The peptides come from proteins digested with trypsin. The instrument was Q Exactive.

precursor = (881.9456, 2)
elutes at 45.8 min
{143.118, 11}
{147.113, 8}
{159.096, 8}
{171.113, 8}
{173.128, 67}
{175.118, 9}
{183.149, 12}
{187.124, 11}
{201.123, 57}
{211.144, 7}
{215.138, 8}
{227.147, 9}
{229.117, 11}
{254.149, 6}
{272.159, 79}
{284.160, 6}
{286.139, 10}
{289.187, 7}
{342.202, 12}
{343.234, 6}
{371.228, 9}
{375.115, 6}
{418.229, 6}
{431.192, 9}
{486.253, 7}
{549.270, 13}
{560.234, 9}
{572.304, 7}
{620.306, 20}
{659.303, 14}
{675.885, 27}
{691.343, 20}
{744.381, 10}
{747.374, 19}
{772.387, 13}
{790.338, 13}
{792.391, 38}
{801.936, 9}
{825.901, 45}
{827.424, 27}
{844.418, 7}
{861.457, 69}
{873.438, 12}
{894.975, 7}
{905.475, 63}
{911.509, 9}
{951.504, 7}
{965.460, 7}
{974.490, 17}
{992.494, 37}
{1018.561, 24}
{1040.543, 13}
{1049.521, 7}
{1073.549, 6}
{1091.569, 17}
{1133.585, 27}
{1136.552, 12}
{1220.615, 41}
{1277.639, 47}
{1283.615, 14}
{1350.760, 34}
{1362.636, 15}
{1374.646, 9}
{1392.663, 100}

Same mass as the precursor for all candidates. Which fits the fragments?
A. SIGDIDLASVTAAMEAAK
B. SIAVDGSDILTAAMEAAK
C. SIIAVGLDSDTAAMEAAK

Pick B, SIAVDGSDILTAAMEAAK. Ion matches (b and y): 11 for A, 17 for B and 8 for C.

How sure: firm, 99%
Annotated peaks: y1 +K (147.113), y3 +AA (289.187), y4 +E (418.229), y5 +M (549.270), y6 +A (620.306), y7 +A (691.343), y8 +T (792.391), y9 +L (905.475), y10 +I (1018.561), y11 +D (1133.585), y12 +S (1220.615), y13 +G (1277.639), y14 +D (1392.663), b2 +SI (201.123), b3 +A (272.159), b4 +V (371.228), b5 +D (486.253), y14-H2O (1374.646), b3-H2O (254.149), a2 (173.128), a4 (343.234), prec-NH3^2 (873.438), internal AV-CO (143.118), internal AV (171.113), internal LT (215.138), internal DI (229.117), internal AVD (286.139), internal DIL (342.202), internal DGSD (375.115)